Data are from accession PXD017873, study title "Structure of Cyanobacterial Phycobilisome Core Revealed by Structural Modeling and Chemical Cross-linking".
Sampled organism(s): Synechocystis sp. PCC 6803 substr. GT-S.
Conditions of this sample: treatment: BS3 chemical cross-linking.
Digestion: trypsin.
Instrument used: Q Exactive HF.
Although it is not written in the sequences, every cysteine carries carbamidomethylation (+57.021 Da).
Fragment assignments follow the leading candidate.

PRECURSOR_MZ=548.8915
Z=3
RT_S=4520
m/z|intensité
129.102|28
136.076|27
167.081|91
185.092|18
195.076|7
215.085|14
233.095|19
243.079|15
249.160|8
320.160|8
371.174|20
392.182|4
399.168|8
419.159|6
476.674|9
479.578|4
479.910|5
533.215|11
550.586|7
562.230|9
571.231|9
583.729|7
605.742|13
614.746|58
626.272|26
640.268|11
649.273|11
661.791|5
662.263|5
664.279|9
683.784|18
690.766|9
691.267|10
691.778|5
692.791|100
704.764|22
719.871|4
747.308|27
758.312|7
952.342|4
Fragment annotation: 952.34: y8, 243.08: b2-H2O, 399.17: b4-H2O, 562.23: b5-H2O, 233.10: a2, 136.08: immonium Y
Leading candidate: EMGVYLDYICSGLS, carrying a calcium ion in place of two protons (+37.947 Da) at an undetermined site [possible]
Observed mass: 1643.653 Da